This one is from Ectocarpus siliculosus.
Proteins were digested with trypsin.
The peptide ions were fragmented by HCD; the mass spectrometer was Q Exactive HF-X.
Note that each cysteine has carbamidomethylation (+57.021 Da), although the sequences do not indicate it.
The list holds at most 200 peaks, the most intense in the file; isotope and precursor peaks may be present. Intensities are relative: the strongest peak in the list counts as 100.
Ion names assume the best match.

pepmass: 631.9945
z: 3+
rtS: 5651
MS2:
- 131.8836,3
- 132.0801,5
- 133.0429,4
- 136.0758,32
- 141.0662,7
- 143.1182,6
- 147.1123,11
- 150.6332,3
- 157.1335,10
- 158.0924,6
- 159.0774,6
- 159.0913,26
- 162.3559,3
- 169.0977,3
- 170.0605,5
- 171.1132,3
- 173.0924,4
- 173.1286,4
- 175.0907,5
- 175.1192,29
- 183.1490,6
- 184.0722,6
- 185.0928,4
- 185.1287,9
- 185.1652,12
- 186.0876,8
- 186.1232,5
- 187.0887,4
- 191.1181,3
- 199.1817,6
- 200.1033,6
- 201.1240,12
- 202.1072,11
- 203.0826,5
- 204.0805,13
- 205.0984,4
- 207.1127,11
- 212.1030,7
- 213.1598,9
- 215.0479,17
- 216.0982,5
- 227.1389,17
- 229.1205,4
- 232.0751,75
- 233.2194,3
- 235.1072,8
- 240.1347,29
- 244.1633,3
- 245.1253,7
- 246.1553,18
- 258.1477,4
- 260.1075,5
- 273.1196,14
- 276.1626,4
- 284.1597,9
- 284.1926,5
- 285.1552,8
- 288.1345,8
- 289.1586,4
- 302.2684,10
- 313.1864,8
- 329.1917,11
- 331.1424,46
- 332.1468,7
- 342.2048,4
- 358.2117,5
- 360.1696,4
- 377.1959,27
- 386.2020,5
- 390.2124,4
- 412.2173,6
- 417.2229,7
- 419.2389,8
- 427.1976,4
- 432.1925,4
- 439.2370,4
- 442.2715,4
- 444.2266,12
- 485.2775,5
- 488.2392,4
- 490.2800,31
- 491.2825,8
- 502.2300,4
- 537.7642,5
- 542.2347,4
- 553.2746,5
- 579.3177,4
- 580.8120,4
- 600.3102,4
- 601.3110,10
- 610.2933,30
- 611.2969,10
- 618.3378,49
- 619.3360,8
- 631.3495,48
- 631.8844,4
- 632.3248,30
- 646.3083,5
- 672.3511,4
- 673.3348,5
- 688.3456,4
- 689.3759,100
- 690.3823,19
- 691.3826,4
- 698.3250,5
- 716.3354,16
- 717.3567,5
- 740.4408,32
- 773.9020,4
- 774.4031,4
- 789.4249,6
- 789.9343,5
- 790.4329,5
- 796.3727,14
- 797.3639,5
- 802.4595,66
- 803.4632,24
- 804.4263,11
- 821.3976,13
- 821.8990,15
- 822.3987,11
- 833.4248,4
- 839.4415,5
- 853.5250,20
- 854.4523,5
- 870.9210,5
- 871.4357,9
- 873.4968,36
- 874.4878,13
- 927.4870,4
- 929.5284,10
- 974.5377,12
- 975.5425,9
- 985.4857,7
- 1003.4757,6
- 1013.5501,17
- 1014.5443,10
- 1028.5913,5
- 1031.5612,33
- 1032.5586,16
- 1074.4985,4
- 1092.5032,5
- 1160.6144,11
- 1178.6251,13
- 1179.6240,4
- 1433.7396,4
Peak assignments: 175.1192 -> y1 +R, 246.1553 -> y2 +A, 377.1959 -> y3 +M, 490.2800 -> y4 +L, 618.3378 -> y5 +Q, 689.3759 -> y6 +A, 802.4595 -> y7 +L, 873.4968 -> y8 +A, 974.5377 -> y9 +T, 1031.5612 -> y10 +G, 1178.6251 -> y11 +F, 232.0751 -> b2 +AC, 331.1424 -> b3 +V, 444.2266 -> b4 +L, 716.3354 -> b8, 1092.5032 -> b12, 158.0924 -> y1-NH3, 360.1696 -> y3-NH3, 601.3110 -> y5-NH3, 672.3511 -> y6-NH3, 1013.5501 -> y10-H2O, 1160.6144 -> y11-H2O, 580.8120 -> y11-H2O^2, 717.3567 -> y15-NH3^2, 773.9020 -> y16-NH3^2, 698.3250 -> b8-H2O, 1074.4985 -> b12-H2O, 204.0805 -> a2, 688.3456 -> a8, 141.0662 -> int(GT-H2O), 143.1182 -> int(LG-CO), 157.1335 -> int(AL-CO), 159.0774 -> int(GT), 171.1132 -> int(LG), 173.0924 -> int(TA), 175.0907 -> int(MA-CO), 185.1287 -> int(AL), 185.1652 -> int(VL-CO), 200.1033 -> int(AQ), 203.0826 -> int(MA), 205.0984 -> int(FG), 213.1598 -> int(VL), 216.0982 -> int(SGA), 260.1075 -> int(CV), 273.1196 -> int(GSGA), 313.1864 -> int(LAQ), 133.0429 -> C(cam) immonium, 332.1468 -> b3 iso1, 491.2825 -> y4 iso1, 619.3360 -> y5 iso1, 690.3823 -> y6 iso1, 691.3826 -> y6 iso2, 774.4031 -> y16-NH3^2 iso1, 803.4632 -> y7 iso1, 975.5425 -> y9 iso1, 1032.5586 -> y10 iso1, 1179.6240 -> y11 iso1
Match: ACVLGSGAFGTALAQLMAR
Reliability: confident, 99%
Matched intensity: 54%
Bond coverage: 14 of 18
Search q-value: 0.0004
Observed mass: 1892.962 Da
Order not fixed by the main ion series: A1-C2, G5-A8